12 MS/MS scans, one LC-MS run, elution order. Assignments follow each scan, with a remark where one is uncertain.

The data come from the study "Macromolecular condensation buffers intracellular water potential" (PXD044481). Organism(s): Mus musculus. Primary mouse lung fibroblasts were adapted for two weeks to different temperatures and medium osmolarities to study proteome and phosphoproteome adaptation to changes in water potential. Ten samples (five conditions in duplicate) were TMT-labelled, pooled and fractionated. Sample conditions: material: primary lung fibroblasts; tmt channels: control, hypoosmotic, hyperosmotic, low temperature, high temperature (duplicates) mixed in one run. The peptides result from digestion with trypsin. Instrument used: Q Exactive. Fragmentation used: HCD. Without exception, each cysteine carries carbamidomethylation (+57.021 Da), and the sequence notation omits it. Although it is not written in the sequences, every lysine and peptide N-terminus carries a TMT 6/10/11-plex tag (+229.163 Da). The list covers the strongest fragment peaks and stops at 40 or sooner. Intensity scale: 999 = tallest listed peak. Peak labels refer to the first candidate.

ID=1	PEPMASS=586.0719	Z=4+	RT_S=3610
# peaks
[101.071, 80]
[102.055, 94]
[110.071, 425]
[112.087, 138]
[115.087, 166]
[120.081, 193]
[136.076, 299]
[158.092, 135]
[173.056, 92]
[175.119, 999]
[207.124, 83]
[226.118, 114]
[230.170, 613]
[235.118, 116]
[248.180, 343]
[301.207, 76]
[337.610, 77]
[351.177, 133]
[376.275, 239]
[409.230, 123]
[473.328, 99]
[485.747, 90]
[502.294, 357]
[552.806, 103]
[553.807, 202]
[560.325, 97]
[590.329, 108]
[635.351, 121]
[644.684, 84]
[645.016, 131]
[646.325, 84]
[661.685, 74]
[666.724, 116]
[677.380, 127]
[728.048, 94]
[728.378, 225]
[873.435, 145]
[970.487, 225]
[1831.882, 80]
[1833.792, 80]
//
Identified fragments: E immonium 102.055 | H immonium 110.071 | R-NH3 immonium 112.087 | F immonium 120.081 | Y immonium 136.076 | y(1)-NH3 158.092 | y(1) 175.119 | int. PH-CO 207.124 | tag ion 230.170 | int. PH 235.118 | b(1) 301.207 | y(3) 409.230 | y(8)^2 485.747 | b(5)^2 502.294 | b(12)^3 590.329 | b(13)^3 644.684 | b(13)^3 M+1 645.016 | b(4) 646.325 | b(8)-NH3^2 677.380 | y(7) 873.435 | y(8) 970.487
Proposed sequence: AESEKPNRPPGFYPHR via the M+1 peak (confidence 0.98)
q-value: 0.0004 | Organism: Mus musculus

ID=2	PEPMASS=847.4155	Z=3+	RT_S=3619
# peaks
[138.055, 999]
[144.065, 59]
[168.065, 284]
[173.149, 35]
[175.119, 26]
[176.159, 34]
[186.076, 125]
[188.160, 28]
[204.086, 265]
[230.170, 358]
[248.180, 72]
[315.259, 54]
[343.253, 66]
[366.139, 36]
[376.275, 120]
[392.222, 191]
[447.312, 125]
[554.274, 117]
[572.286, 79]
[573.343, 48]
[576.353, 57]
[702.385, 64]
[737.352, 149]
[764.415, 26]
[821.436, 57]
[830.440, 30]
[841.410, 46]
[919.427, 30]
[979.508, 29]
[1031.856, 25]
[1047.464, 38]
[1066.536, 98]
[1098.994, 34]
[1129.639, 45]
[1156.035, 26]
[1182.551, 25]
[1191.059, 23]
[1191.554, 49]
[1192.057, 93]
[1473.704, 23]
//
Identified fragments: tag ion 230.170 | a(1) 315.259 | b(1) 343.253 | y(1) 376.275 | y(2) 447.312 | b(3) 573.343 | y(3) 576.353 | b(4) 702.385 | b(10)^2 737.352 | y(5) 764.415 | y(6) 821.436 | b(5) 830.440 | precursor-NH3^3 841.410 | y(15)^2 919.427 | y(8) 979.508 | y(9) 1066.536 | y(18)^2 1098.994 | b(10) 1473.704
Proposed sequence: ITEEQREENDSGTGGMEAK via the M+1 peak (confidence 0.99)
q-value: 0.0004 | Organism: Mus musculus

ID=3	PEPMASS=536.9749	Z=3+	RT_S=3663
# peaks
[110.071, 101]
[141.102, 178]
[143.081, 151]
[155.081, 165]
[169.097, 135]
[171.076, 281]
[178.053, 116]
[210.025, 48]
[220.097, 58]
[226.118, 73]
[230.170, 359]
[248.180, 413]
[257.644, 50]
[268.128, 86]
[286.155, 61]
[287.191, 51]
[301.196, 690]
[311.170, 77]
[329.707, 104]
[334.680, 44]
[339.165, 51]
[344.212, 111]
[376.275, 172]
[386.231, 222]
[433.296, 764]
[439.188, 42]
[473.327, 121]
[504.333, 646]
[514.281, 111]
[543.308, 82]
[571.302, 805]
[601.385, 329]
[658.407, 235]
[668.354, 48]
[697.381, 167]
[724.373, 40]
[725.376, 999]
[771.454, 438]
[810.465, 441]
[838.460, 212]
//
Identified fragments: int. PA-CO 141.102 | int. GP[Oxidation]-CO 143.081 | int. GP 155.081 | int. PA 169.097 | int. GP[Oxidation] 171.076 | int. GPA 226.118 | tag ion 230.170 | int. P[Oxidation]GP 268.128 | b(1) 287.191 | y(4)^2 301.196 | y(5)^2 329.707 | int. P[Oxidation]GPA 339.165 | b(2) 344.212 | y(1) 376.275 | y(6)^2 386.231 | y(2) 433.296 | y(3) 504.333 | b(4) 514.281 | a(5) 543.308 | b(5) 571.302 | y(4) 601.385 | y(5) 658.407 | b(6) 668.354 | a(7) 697.381 | b(7) 725.376 | y(6) 771.454 | a(8) 810.465 | b(8) 838.460
Proposed sequence: GGP[Oxidation]GGPGLP[Oxidation]GPAGK (confidence 0.75); or another sequence or form (confidence 0.25)

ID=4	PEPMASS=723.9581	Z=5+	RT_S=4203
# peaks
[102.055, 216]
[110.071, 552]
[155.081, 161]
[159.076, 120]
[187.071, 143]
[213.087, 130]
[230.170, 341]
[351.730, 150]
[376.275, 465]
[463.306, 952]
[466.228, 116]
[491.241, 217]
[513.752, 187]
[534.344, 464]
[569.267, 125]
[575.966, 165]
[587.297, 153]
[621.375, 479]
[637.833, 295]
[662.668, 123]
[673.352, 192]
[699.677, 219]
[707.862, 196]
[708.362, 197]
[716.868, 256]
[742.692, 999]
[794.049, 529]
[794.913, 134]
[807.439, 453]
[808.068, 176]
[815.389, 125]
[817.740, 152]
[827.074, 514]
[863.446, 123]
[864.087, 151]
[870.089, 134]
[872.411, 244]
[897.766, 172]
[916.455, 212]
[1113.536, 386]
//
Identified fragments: E immonium 102.055 | H immonium 110.071 | int. PG 155.081 | int. AS 159.076 | int. EG 187.071 | tag ion 230.170 | b(2)^2 351.730 | y(1) 376.275 | y(2) 463.306 | y(3) 534.344 | y(4) 621.375 | b(8)^2 637.833 | b(9)^2 673.352 | b(17)^3 699.677 | b(10)-H2O^2 707.862 | b(10)-H2O^2 M+1 708.362 | b(10)^2 716.868 | b(18)^3 742.692 | b(20)^3 794.049 | b(12)^2 794.913 | y(6) 807.439 | b(21)^3 827.074 | b(22)^3 870.089 | b(15)^2 916.455 | b(18)^2 1113.536
Proposed sequence: KDEGEGAEASVGAGDHQEPGVETVGESASK via the M+1 peak (confidence 0.85); or another sequence or form (confidence 0.15)
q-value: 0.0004 | Organism: Mus musculus

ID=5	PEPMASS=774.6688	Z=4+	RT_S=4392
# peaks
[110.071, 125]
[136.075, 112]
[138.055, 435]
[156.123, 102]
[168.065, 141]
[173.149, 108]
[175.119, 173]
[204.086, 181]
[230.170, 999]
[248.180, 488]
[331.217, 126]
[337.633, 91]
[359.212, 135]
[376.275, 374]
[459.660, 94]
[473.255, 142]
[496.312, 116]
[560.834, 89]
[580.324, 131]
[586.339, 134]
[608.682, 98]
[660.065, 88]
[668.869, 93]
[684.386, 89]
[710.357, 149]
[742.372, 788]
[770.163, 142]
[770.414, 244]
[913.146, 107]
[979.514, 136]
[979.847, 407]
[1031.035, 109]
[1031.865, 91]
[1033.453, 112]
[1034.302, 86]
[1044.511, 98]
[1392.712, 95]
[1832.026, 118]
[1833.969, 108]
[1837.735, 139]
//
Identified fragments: tag ion 230.170 | b(1) 359.212 | y(1) 376.275 | b(2) 473.255 | y(4)^2 496.312 | y(5)^2 560.834 | b(3) 586.339 | y(7)^2 668.869 | y(11)^3 684.386 | precursor-NH3^4 770.163 | precursor-NH3^4 M+1 770.414 | b(7) 1044.511
Proposed sequence: ENINSQEVEKESEEKEEK via the M+1 peak (confidence 0.90)
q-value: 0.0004 | Organism: Mus musculus

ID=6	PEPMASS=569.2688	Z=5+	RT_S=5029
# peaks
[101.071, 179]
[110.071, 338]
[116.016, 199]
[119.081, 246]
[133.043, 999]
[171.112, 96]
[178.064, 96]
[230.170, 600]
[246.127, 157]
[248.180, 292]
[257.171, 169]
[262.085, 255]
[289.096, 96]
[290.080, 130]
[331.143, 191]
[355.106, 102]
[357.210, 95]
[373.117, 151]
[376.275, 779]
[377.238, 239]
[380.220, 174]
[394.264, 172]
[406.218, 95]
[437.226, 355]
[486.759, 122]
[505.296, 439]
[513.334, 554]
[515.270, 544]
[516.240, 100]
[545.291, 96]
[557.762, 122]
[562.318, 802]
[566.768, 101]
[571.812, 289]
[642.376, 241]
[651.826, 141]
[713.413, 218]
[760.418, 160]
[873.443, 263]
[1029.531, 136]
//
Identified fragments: Q immonium 101.071 | H immonium 110.071 | C(cam) immonium 133.043 | int. LG 171.112 | tag ion 230.170 | y(2)^2 257.171 | int. TC 262.085 | int. CQ 289.096 | int. CE 290.080 | int. CLG 331.143 | y(4)^2 357.210 | y(1) 376.275 | b(1) 377.238 | y(5)^2 437.226 | y(6)^2 486.759 | b(2) 505.296 | y(2) 513.334 | y(7)^2 515.270 | b(3)-NH3 545.291 | b(3) 562.318 | y(8)^2 571.812 | y(3) 642.376 | y(9)^2 651.826 | y(4) 713.413 | b(5) 760.418 | y(5) 873.443 | y(7) 1029.531
Proposed sequence: FQGPTCETCQTCLGVCAEHK via the M+1 peak (confidence 0.98)
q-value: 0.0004 | Organism: Mus musculus

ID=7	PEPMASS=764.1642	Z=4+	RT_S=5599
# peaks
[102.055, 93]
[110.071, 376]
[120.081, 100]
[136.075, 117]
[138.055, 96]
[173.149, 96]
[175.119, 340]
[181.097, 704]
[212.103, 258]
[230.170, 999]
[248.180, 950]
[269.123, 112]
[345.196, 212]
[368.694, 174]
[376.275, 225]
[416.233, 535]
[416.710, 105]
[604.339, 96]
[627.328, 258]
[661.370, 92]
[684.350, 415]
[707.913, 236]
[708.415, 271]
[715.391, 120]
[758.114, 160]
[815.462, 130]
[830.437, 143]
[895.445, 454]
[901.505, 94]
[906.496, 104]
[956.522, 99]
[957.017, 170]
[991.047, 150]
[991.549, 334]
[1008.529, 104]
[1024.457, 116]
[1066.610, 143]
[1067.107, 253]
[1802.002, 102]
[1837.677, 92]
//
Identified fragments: E immonium 102.055 | y(1) 175.119 | tag ion 230.170 | int. PNG 269.123 | b(1) 345.196 | b(2) 416.233 | y(5) 604.339 | b(4) 627.328 | b(5) 684.350 | y(10)^2 707.913 | y(10)^2 M+1 708.415 | y(7) 830.437 | b(7) 895.445 | b(8) 1008.529
Proposed sequence: DAPNGPNLPM[Oxidation]ATVDIKNPEITTNR via the M+1 peak (confidence 0.65); or DAPNGPNLP[Oxidation]MATVDIKNPEITTNR via the M+1 peak (confidence 0.20); or DAPNGPNLPM[Oxidation]ATVDIKN[Deamidated]PEITTNR (confidence 0.05)
Organism: Mus musculus

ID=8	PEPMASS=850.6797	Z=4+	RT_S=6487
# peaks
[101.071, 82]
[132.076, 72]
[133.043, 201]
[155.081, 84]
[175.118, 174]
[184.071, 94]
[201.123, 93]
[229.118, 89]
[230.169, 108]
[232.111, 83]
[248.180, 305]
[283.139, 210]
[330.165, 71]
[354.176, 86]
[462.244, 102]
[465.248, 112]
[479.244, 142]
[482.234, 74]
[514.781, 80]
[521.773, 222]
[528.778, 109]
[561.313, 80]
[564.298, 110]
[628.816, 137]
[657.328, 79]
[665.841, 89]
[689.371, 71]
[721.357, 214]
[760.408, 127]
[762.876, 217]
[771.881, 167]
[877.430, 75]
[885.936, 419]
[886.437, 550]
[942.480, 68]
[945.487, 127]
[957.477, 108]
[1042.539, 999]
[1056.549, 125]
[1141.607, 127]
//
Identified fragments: Q immonium 101.071 | C(cam) immonium 133.043 | int. PG 155.081 | y(1) 175.118 | int. VT 201.123 | int. LD 229.118 | tag ion 230.169 | int. PGQ 283.139 | int. TLD 330.165 | int. PGQA 354.176 | y(3) 462.244 | b(7)^2 479.244 | int. PGQAQ 482.234 | y(9)^2 521.773 | b(8)^2 528.778 | y(4) 561.313 | b(9)^2 564.298 | b(10)^2 628.816 | b(11)^2 657.328 | y(5) 689.371 | b(12)^2 721.357 | y(6) 760.408 | b(13)-H2O^2 762.876 | b(13)^2 771.881 | b(15)-NH3^2 877.430 | b(15)^2 885.936 | b(15)^2 M+1 886.437 | b(16)^2 942.480 | y(8) 945.487 | b(7) 957.477 | y(9) 1042.539 | b(8) 1056.549 | y(10) 1141.607
Proposed sequence: IESSSSHVAEGQTLDLNCVVPGQAQVTWR via the M+2 peak (confidence 0.95)
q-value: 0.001 | Organism: Mus musculus

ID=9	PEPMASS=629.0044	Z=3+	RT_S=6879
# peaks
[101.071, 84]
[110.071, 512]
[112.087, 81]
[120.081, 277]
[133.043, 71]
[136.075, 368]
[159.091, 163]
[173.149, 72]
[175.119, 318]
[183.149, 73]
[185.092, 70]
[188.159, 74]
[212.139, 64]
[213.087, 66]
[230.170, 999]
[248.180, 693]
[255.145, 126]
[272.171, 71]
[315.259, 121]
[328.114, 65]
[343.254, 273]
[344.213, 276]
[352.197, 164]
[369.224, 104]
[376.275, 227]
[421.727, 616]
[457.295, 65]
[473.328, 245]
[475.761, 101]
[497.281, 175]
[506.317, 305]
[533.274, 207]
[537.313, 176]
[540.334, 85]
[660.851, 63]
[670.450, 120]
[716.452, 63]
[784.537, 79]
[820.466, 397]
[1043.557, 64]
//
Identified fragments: R-NH3 immonium 112.087 | Y immonium 136.075 | y(1) 175.119 | tag ion 230.170 | y(2)-NH3 255.145 | y(2) 272.171 | a(1) 315.259 | b(1) 343.254 | y(3)-NH3 352.197 | y(3) 369.224 | b(2) 506.317 | y(5) 537.313 | b(4) 716.452 | y(8) 820.466
Proposed sequence: IYPLPDDPSVPAPPR with a sodium ion in place of a proton (+21.982 Da) (unlocalised) (confidence 0.90)
Organism: Mus musculus

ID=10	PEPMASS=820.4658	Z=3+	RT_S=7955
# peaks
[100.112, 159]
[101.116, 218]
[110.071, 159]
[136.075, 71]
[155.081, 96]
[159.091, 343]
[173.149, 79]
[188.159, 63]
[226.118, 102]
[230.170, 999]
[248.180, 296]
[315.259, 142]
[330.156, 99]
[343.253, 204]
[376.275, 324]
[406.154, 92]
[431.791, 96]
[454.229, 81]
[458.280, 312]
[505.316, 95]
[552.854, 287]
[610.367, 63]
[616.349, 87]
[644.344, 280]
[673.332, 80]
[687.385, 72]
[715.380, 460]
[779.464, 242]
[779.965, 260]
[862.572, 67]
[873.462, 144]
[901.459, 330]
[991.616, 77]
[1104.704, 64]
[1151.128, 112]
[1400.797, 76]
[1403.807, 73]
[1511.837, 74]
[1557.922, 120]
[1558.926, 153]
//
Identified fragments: int. PG 155.081 | W immonium 159.091 | int. PGA 226.118 | tag ion 230.170 | a(1) 315.259 | b(1) 343.253 | y(1) 376.275 | y(3)^2 431.791 | int. PGALD 454.229 | b(2) 458.280 | y(2) 505.316 | y(5)^2 552.854 | y(6)^2 610.367 | a(4) 616.349 | b(4) 644.344 | a(5) 687.385 | b(5) 715.380 | y(10)^2 779.464 | y(10)^2 M+1 779.965 | y(3) 862.572 | a(6) 873.462 | b(6) 901.459 | y(4) 991.616 | y(5) 1104.704 | y(10) 1557.922 | y(10) M+1 1558.926
Proposed sequence: LDGEAWPGALDIEKEK via the M+1 peak (confidence 0.99)
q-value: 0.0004 | Organism: Mus musculus

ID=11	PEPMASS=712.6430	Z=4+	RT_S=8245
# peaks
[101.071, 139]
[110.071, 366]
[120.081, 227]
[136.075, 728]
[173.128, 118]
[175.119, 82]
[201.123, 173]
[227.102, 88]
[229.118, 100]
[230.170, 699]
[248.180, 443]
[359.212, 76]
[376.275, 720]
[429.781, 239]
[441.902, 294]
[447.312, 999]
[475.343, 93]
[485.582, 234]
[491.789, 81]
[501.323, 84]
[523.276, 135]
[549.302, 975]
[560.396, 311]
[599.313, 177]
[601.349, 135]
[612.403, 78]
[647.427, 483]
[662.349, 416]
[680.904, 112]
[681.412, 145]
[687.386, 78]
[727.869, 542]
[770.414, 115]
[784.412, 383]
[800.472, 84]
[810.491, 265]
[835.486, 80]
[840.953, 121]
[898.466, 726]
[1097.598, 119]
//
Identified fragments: Q immonium 101.071 | H immonium 110.071 | Y immonium 136.075 | int. SL-CO 173.128 | int. SL 201.123 | int. PE 227.102 | int. ID 229.118 | tag ion 230.170 | b(1) 359.212 | y(1) 376.275 | b(7)^3 441.902 | y(2) 447.312 | b(8)^3 485.582 | b(4)^2 491.789 | b(9)^3 523.276 | b(5)^2 549.302 | y(3) 560.396 | b(11)^3 599.313 | y(4) 647.427 | b(7)^2 662.349 | b(8)^2 727.869 | b(9)^2 784.412 | y(5) 810.491 | b(10)^2 840.953 | b(11)^2 898.466 | b(5) 1097.598
Proposed sequence: EHEKDPEMLIDLQYSLAK via the M+1 peak (confidence 0.98)
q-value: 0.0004 | Organism: Mus musculus

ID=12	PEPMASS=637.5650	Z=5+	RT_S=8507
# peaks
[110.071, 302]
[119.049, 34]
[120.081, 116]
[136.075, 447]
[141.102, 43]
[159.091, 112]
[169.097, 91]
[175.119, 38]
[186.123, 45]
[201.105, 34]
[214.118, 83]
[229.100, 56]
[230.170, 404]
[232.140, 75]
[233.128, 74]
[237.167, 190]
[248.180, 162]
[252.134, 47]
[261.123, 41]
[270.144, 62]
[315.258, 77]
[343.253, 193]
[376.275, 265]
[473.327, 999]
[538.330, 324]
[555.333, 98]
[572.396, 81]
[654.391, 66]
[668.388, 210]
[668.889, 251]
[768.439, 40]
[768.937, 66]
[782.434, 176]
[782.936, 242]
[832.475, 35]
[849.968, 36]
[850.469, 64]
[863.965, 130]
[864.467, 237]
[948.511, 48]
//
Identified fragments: Y immonium 136.075 | int. PA-CO 141.102 | int. PA 169.097 | int. VN-CO 186.123 | int. PM-CO 201.105 | int. VN 214.118 | int. PM 229.100 | tag ion 230.170 | int. PY-CO 233.128 | y(2)^2 237.167 | int. PAT-H2O 252.134 | int. PY 261.123 | int. PAT 270.144 | a(1) 315.258 | b(1) 343.253 | y(1) 376.275 | y(2) 473.327 | b(5)^2 538.330 | b(3) 555.333 | y(3) 572.396 | b(7)^2 668.388 | b(7)^2 M+1 668.889 | b(9)^2 782.434 | b(9)^2 M+1 782.936 | b(10)^2 863.965 | b(10)^2 M+1 864.467
Proposed sequence: LPDYKPYPMYPATTSLVNVVPK via the M+3 peak (confidence 0.85); or another sequence or form (confidence 0.15)
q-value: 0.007 | Organism: Mus musculus